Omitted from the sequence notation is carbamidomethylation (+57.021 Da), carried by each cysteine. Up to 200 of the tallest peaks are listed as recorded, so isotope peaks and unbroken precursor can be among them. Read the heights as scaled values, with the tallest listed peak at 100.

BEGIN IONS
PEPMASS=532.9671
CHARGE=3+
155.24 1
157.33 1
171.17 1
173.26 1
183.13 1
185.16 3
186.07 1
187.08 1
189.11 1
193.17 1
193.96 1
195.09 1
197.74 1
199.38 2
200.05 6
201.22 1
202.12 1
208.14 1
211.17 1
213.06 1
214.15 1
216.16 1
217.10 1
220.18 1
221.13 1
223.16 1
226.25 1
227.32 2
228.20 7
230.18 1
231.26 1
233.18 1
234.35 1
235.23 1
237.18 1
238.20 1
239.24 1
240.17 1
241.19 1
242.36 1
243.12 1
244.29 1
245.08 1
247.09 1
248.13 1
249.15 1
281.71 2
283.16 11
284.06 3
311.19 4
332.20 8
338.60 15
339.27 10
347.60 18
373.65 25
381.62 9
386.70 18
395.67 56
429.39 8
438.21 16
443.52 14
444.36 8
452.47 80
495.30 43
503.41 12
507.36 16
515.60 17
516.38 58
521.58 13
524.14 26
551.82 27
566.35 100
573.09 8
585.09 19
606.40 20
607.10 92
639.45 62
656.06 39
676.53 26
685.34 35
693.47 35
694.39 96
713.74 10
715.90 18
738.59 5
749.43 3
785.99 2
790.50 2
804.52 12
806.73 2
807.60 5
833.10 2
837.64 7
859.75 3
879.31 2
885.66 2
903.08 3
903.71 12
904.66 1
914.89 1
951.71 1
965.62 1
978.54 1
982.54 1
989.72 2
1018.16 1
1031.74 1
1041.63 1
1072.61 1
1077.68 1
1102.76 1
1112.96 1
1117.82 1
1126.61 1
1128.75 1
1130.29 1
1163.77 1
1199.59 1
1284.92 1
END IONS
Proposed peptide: NIK[+8.0142]LDTPLQAYFR[+10.0083] (99%)
Formula: C61[13C]12H115N13[15N]6O20
Protein's organism: Staphylococcus aureus
Stretches of unproven order: N1-I2, K3-D5
Assigned peaks: 185.16 y1 +R[+10.0083], 332.20 y2 +F, 495.30 y3 +Y, 566.35 y4 +A, 694.39 y5 +Q, 807.60 y6 +L, 503.41 y8++ +TP, 685.34 y11++ +K[+8.0142]LD, 228.20 b2 +NI, 693.47 b6, 790.50 b7 +P, 395.67 b7++, 903.71 b8 +L, 452.47 b8++, 516.38 b9++ +Q, 386.70 b7-H2O++, 885.66 b8-H2O, 443.52 b8-H2O++, 507.36 b9-H2O++, 200.05 a2, 347.60 b6++ or y5++, 551.82 b10++ or y9-H2O++

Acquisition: Source organism: Staphylococcus aureus subsp. aureus str. Newman. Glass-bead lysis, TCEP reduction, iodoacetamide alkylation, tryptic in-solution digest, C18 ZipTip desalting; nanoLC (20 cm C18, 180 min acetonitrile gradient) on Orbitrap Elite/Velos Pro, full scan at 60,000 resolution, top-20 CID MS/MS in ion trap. The sample: strain: Newman; material: cells; medium: chemically defined medium without methionine; treatment: methionine addition after methionine deprivation; dose: 10 mM methionine. The digest was prepared with trypsin. The fragment scans are low resolution (about ±0.5 m/z).